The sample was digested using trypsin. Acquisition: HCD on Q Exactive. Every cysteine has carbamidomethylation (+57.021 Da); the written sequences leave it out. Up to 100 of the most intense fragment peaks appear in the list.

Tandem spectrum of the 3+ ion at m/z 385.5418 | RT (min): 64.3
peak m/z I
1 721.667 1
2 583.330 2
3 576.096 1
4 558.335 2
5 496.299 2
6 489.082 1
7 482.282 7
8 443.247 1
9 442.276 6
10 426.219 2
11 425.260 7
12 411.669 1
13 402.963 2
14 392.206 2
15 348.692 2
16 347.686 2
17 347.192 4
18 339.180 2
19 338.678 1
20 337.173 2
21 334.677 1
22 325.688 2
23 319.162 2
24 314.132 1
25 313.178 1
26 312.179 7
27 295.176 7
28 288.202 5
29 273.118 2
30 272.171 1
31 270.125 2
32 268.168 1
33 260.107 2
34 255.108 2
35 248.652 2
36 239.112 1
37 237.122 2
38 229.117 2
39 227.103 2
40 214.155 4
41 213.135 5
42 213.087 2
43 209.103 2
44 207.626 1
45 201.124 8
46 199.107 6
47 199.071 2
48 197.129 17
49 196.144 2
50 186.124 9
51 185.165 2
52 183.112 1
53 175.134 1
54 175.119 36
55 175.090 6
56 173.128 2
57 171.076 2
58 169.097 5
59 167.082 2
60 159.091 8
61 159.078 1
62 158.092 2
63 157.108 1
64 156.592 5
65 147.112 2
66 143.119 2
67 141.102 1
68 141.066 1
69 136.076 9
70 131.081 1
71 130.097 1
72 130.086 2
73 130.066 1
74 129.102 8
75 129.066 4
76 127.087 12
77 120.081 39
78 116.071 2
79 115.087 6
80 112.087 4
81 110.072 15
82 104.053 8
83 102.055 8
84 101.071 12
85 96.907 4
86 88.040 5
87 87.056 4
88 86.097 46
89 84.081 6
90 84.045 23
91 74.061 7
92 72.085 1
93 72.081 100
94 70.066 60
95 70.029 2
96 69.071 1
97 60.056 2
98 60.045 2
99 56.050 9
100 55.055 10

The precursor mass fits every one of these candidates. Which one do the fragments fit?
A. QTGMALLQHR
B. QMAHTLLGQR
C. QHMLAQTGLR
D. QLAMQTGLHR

Which one? D, QLAMQTGLHR. b and y ion matches: 3 for A, 2 for B, 2 for C and 7 for D.

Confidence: probable, 90%
Explained peaks:
| m/z | ion |
|---|---|
| 175.119 | y1 |
| 312.179 | y2 |
| 156.592 | y2^2+ |
| 425.260 | y3 |
| 213.135 | y3^2+ |
| 482.282 | y4 |
| 583.330 | y5 |
| 157.108 | y1-H2O |
| 158.092 | y1-NH3 |
| 347.192 | y6-H2O^2+ |
| 347.686 | y6-NH3^2+ |
| 295.176 | b3-H2O |
| 426.219 | b4-H2O |
| 101.071 | a1 |
| 214.155 | a2 |
| 74.061 | T immonium |
| 84.045 | Q-NH3 immonium |
| 86.097 | L/I immonium |
| 104.053 | M immonium |
| 110.072 | H immonium |
| 112.087 | R-NH3 immonium |